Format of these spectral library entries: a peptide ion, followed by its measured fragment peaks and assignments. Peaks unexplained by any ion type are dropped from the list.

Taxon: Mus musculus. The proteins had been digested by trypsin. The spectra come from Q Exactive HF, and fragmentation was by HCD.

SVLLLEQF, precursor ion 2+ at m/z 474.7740
120.081	100	immonium F
159.113	87	a2
166.086	52	y1
187.108	44	b2
199.180	45	internal LL-CO
213.160	3	internal VL
215.139	9	internal LE-CO
227.175	29	internal LL
240.098	14	internal EQ-H2O
243.134	14	internal LE
258.108	6	internal EQ
276.134	24	y2-H2O
277.117	32	y2-NH3
282.181	11	b3-H2O
294.145	9	y2
300.192	53	b3
340.260	7	internal LLL
356.217	4	internal LLE
371.194	6	internal LEQ
385.280	5	a4
395.265	9	b4-H2O
406.161	5	y3-NH3
413.276	15	b4
469.303	4	internal LLLE
508.349	5	b5-H2O
526.361	3	b5
Confidence in the match: 0.99

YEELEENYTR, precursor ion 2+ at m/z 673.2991
136.076	100	immonium Y
175.119	16	y1
265.118	65	a2
276.167	8	y2
293.113	44	b2
422.155	14	b3
553.274	15	y4
682.315	21	y5
811.357	30	y6
924.442	24	y7
1035.474	8	y8-H2O
1053.483	36	y8
1182.524	7	y9
Confidence in the match: 0.99

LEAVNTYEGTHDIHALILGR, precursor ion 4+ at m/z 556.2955
136.076	98	immonium Y
143.118	43	internal AV-CO
159.077	8	internal GT
171.113	14	internal AV
173.092	17	internal EA-CO
175.118	16	y1
201.087	17	internal EA
215.139	100	a2
216.098	13	internal NT
232.140	11	y2
237.123	19	internal TY-CO
243.134	59	b2
251.150	17	internal IH
265.117	10	internal TY
314.172	19	b3
345.225	19	y3
390.248	10	y7++
458.308	15	y4
571.389	17	y5
572.832	15	y10++
642.427	28	y6
651.863	16	y12++
707.383	10	y13-H2O++
716.392	15	y13++
779.488	24	y7
797.919	15	y14++
848.440	12	y15++
892.569	14	y8
896.952	10	y16-NH3++
905.465	14	y16++
1007.601	11	y9
Confidence in the match: 0.99